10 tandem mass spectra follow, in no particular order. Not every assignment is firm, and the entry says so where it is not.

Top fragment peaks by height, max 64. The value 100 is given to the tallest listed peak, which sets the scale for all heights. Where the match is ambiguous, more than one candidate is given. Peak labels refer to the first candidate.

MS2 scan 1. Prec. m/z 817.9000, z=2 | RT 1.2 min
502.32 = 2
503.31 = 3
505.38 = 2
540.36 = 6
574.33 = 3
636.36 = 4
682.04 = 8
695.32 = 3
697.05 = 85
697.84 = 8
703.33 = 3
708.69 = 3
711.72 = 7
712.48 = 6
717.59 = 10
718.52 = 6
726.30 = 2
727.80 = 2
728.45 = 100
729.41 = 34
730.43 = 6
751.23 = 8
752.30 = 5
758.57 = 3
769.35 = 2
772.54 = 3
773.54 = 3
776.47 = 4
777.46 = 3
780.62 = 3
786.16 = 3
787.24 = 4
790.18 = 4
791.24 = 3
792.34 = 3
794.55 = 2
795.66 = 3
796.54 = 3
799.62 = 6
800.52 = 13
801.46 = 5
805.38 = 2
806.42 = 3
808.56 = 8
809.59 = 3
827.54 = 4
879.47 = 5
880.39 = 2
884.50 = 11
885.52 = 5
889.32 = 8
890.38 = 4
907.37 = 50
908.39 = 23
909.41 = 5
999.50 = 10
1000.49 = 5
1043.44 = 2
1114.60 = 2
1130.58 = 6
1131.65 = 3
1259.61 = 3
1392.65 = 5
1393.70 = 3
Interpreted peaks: {"y4": 502.32, "y6 +PE": 728.45, "y7 +V": 827.54, "y8 +G": 884.50, "y9 +D": 999.50, "y10 +M": 1130.58, "y11 +E": 1259.61, "b4": 505.38, "b5 +M": 636.36, "b6 +D": 751.23, "b8 +GV": 907.37, "b8-H2O": 889.32, "a8": 879.47, "y6 isotope": 729.41, "b6 isotope": 752.30, "y8 isotope": 885.52, "b8-H2O isotope": 890.38, "b8 isotope": 908.39, "y9 isotope": 1000.49, "y10 isotope": 1131.65}
Sequence: VLYEMDGVPEE[+14.0157]LAR
Conf.: 0.70
Next best: VLYEMDGVPE[+14.0157]ELAR 0.15

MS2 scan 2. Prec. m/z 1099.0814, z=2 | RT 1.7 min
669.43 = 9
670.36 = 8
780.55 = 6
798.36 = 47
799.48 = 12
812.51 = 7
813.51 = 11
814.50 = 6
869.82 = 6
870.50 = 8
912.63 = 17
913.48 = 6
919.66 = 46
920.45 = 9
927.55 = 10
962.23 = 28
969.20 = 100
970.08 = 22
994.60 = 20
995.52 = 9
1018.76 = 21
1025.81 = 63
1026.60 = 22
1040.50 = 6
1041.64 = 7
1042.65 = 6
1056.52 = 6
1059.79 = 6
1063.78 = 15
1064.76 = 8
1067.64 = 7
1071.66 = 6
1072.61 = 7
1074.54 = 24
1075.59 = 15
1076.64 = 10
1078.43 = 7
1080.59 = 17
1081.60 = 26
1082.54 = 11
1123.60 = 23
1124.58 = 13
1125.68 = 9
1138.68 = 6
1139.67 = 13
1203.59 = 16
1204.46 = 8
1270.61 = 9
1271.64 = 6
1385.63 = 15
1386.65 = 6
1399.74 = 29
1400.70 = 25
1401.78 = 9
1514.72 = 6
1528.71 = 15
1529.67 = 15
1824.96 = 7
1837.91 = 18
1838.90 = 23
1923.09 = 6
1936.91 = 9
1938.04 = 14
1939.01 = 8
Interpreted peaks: no ion series assigned
Sequence: unknown

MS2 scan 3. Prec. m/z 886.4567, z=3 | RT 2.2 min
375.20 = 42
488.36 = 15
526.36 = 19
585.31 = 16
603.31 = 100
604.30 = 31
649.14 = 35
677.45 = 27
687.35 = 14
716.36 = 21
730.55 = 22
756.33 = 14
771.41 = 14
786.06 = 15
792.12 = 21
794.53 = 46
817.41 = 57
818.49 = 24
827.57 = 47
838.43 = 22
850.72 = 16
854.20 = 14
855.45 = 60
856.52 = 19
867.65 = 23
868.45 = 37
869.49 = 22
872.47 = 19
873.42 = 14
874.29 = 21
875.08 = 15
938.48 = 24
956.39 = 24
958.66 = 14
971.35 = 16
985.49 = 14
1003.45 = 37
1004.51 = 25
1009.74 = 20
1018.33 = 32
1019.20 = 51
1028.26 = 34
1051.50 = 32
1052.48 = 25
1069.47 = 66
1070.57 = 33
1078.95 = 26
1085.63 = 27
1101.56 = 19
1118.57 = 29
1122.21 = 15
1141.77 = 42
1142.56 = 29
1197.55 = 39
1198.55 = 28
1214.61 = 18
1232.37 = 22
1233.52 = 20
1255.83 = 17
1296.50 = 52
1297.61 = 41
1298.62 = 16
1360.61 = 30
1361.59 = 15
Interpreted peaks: {"y3 +DLK": 375.20, "y4 +I": 488.36, "y5 +D": 603.31, "y6 +I": 716.36, "y7 +T": 817.41, "y9 +GE": 1003.45, "y10 +D": 1118.57, "y13 +GAN": 1360.61, "y14++ +V": 730.55, "y15++ +Q": 794.53, "b8": 855.45, "b9 +T": 956.39, "b10 +I": 1069.47, "b11 +Q": 1197.55, "b12++ +V": 649.14, "b13++ +G": 677.45, "b16++ +AND": 827.57, "b22++": 1141.77, "b24++ +DL": 1255.83, "y5-H2O": 585.31, "y9-H2O": 985.49, "b8-NH3": 838.43, "b9-H2O": 938.48, "b10-H2O": 1051.50, "y5 isotope": 604.30, "y7 isotope": 818.49, "b8 isotope": 856.52, "y9 isotope": 1004.51, "b10 isotope": 1070.57, "b11 isotope": 1198.55, "y13 isotope": 1361.59}
Sequence: VLAQDNTLTIQVGANDGETIDIDLK as its M+1 isotope
Conf.: 0.80
Next best: VLAQDNTLTIQVGAN[+0.9840]DGETIDIDLK 0.05; VLAQDNTLTIQ[+0.9840]VGANDGETIDIDLK 0.05

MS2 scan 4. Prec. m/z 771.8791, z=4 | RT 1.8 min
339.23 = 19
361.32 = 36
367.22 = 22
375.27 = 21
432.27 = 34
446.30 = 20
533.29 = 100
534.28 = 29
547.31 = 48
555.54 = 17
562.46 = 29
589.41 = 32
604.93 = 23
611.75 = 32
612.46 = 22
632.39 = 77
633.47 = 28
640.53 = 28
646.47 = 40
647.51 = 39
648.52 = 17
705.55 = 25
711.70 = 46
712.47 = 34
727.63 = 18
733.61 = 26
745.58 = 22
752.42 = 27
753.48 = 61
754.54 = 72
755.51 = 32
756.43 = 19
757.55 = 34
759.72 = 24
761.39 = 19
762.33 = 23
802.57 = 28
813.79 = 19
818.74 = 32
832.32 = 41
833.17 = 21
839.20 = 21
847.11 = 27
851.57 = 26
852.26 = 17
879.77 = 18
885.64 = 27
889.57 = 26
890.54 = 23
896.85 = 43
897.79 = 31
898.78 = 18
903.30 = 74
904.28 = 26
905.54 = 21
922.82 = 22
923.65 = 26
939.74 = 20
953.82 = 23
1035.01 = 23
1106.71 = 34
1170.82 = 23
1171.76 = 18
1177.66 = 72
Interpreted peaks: no ion series assigned
Sequence: no reliable match

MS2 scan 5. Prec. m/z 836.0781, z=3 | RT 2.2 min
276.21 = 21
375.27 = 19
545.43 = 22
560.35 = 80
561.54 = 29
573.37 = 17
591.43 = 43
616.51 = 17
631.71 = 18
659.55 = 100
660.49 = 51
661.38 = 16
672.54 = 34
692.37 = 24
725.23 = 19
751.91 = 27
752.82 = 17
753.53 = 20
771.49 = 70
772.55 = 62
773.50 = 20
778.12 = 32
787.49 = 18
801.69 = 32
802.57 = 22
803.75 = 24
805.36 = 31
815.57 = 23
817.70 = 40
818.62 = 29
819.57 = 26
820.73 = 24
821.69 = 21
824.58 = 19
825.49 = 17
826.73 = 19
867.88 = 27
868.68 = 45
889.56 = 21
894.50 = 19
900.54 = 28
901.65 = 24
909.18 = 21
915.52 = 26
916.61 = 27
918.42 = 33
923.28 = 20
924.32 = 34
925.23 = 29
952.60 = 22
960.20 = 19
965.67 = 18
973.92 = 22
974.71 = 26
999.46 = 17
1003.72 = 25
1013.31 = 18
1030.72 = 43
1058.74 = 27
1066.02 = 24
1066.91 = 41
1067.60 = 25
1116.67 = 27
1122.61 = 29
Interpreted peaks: no ion series assigned
Sequence: unknown

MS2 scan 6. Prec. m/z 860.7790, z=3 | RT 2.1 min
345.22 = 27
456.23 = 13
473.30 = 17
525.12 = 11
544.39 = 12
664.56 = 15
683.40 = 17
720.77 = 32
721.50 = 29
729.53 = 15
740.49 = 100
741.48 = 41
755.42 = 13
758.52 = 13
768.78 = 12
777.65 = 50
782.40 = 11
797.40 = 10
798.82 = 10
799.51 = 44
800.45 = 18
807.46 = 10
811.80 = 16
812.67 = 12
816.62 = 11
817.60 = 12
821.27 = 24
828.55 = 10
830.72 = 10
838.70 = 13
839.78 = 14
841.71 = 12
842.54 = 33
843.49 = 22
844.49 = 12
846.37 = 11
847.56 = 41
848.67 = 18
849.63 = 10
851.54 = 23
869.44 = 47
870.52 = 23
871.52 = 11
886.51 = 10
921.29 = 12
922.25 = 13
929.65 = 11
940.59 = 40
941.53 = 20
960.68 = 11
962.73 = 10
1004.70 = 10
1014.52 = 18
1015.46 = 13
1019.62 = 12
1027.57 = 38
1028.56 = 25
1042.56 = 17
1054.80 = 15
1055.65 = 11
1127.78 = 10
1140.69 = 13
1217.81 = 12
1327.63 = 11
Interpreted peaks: {"y3 +PTK": 345.22, "y4 +Q": 473.30, "y5 +A": 544.39, "y7 +PV": 740.49, "y8 +Q[+0.9840]": 869.44, "y9 +A": 940.59, "y10 +S": 1027.57, "y11 +L": 1140.69, "b6": 799.51, "b7 +S": 886.51, "b9 +GA": 1014.52, "b12 +LAE": 1327.63, "b12++": 664.56, "b13++ +L": 720.77, "b14++ +L": 777.65, "b15++ +S": 821.27, "b17++ +AQ[+0.9840]": 921.29, "b20++ +PVA": 1054.80, "y4-NH3": 456.23, "y8-H2O": 851.54, "b6-NH3": 782.40, "b16-H2O++": 847.56, "b18-H2O++": 960.68, "b23++ or y23-H2O++": 1217.81, "y7 isotope": 741.48, "b6 isotope": 800.45, "y8 isotope": 870.52, "y9 isotope": 941.53, "b9 isotope": 1015.46, "y10 isotope": 1028.56}
Sequence: QWWQAVSGALAELLSAQ[+0.9840]PVAQPTK
Conf.: 0.95
PTMs: deamidation on Q17; Precursor error: -9.0 ppm; Matched intensity: 63%; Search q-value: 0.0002

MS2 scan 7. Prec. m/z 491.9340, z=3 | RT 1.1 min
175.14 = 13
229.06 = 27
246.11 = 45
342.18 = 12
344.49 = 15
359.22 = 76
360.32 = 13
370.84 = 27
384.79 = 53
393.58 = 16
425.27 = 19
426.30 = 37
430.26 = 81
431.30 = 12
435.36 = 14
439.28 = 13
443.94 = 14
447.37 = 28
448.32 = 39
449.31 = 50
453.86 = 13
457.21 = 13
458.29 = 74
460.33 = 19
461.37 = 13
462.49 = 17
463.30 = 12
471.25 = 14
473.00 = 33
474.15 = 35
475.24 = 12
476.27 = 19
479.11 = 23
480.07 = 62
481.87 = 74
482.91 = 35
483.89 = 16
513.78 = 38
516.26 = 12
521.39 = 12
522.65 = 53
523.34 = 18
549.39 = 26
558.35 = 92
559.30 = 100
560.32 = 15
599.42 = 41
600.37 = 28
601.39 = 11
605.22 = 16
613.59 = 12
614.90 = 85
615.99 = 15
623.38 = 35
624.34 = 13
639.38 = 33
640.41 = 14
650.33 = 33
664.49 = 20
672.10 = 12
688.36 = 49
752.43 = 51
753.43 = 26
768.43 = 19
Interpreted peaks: {"y1 +R": 175.14, "y2 +A": 246.11, "y3 +I": 359.22, "y4 +A": 430.26, "y5 +E": 559.30, "y6 +E": 688.36, "y7++ +Y": 426.30, "b4": 425.27, "b6 +PT": 623.38, "b8++ +YE": 458.29, "b9++ +E": 522.65, "b10++ +A": 558.35, "b11++ +I": 614.90, "b12++ +A": 650.33, "y3-NH3": 342.18, "b7-H2O": 768.43, "b9-H2O++": 513.78, "b10-H2O++": 549.39, "y3 isotope": 360.32, "y4 isotope": 431.30, "y5 isotope": 560.32, "b6 isotope": 624.34}
Sequence: [+26.0157]-LATLPTYEEAIAR
Conf.: 0.75

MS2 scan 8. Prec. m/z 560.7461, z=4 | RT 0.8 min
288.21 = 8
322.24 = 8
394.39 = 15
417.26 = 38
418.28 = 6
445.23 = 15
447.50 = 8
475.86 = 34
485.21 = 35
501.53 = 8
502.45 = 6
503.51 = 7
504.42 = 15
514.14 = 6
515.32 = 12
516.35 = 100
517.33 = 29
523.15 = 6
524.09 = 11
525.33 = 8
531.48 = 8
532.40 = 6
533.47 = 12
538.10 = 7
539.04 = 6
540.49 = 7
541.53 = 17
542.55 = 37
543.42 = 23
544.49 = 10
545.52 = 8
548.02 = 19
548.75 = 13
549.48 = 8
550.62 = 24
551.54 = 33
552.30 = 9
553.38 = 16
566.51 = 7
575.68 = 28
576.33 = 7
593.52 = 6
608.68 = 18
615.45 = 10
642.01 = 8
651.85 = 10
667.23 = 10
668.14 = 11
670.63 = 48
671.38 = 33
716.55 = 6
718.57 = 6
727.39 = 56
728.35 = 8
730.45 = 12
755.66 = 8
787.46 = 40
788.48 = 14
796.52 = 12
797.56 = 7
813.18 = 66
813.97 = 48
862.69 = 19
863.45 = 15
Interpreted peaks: {"y2 +IR": 288.21, "y3 +E": 417.26, "y4 +V": 516.35, "y5 +V": 615.45, "y6 +D": 730.45, "y7 +G": 787.46, "y7++": 394.39, "b11++": 670.63, "b12++ +I": 727.39, "b14++ +GD": 813.18, "b17+++ +VVE": 651.85, "b9-H2O++": 553.38, "y3 isotope": 418.28, "y4 isotope": 517.33, "y7 isotope": 788.48}
Sequence: M[+15.9949]HVHDENN[+0.9840]EC[+57.0215]GIGDVVEIR
Conf.: 0.40
Next best: M[+15.9949]HVHDEN[+0.9840]NEC[+57.0215]GIGDVVEIR 0.35

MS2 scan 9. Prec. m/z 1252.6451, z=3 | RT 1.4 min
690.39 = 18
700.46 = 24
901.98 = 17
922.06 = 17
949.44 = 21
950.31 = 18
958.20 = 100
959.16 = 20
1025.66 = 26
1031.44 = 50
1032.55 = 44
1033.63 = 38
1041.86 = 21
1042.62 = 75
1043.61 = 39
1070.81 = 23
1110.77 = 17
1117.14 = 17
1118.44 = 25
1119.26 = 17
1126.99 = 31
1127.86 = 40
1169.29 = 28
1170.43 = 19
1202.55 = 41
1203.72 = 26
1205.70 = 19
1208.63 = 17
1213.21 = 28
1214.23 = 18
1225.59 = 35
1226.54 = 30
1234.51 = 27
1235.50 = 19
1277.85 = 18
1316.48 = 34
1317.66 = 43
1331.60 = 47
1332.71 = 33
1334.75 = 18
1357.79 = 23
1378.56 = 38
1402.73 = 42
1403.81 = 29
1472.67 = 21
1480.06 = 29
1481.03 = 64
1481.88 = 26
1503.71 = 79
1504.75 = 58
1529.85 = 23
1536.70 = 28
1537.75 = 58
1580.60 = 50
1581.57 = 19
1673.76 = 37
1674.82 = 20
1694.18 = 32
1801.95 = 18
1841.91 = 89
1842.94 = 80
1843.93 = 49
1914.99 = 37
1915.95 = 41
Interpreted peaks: {"y9": 1042.62, "y10 +C[+57.0215]": 1202.55, "y11 +E": 1331.60, "y12 +A": 1402.73, "y13 +T": 1503.71, "y17": 1841.91, "y20++ +HQL": 1110.77, "y24++": 1334.75, "y25++ +S": 1378.56, "y27++ +GF": 1480.06, "y29++ +SL": 1580.60, "y31++ +NL": 1694.18, "b12": 1225.59, "b17": 1801.95, "b18 +L": 1914.99, "b18++": 958.20, "b21++ +PAG": 1070.81, "b22++ +I": 1126.99, "b24++ +TA": 1213.21, "b25++ +E": 1277.85, "b26++ +C[+57.0215]": 1357.79, "b18-NH3++ or b18-H2O++": 949.44, "y22-H2O++ or b12-NH3": 1208.63, "b15 or y28++": 1536.70, "b16 or y15": 1673.76, "y9 isotope": 1043.61, "y10 isotope": 1203.72, "b12 isotope": 1226.54, "y11 isotope": 1332.71, "y12 isotope": 1403.81, "y13 isotope": 1504.75, "y17 isotope": 1842.94, "b18 isotope": 1915.95}
Sequence: GNVVNLSLGFSHPVDHQLPAGITAEC[+57.0215]PTQTE[+14.0157]IVLK
Conf.: 0.75

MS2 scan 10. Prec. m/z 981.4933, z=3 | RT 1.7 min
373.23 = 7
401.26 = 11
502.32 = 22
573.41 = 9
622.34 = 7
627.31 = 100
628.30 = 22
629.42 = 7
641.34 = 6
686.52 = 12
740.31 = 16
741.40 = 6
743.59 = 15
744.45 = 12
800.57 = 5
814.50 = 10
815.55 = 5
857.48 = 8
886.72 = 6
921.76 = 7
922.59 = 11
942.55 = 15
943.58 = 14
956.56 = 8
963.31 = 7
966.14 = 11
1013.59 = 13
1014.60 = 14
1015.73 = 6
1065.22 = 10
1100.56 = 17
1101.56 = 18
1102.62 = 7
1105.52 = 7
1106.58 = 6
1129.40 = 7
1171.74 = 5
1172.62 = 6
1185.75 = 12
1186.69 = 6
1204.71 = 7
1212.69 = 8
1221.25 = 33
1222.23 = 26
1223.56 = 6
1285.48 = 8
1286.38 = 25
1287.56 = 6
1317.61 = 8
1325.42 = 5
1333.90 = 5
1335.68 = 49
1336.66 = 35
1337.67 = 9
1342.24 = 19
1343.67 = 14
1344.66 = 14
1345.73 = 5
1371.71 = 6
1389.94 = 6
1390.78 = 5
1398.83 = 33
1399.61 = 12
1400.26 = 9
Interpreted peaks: {"y3 +ILK": 373.23, "y4 +E": 502.32, "y7 +QLA": 814.50, "y8 +Q": 942.55, "y9 +A": 1013.59, "y10 +S": 1100.56, "y11 +A": 1171.74, "y13 +GD": 1343.67, "b12": 1371.71, "b14++ +DI": 800.57, "b20++": 1065.22, "b22++ +QL": 1185.75, "b23++ +A": 1221.25, "b25++ +EI": 1342.24, "b26++ +L": 1398.83, "b6-NH3": 627.31, "b18-H2O++": 956.56, "y5 or b10++": 573.41, "y6 or b12++": 686.52, "b6-NH3 isotope": 628.30, "y7 isotope": 815.55, "y13 isotope": 1344.66}
Sequence: SVN[+0.9840]DVKEDEQILDIGDASAQQLAEILK
Conf.: 0.60
Next best: SVNDVKEDEQ[+0.9840]ILDIGDASAQQLAEILK 0.25

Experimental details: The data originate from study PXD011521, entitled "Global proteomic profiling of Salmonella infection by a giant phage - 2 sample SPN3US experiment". The sample was digested using trypsin. MS instrument: LTQ Orbitrap Velos. Fragment m/z values are accurate only to about 0.5.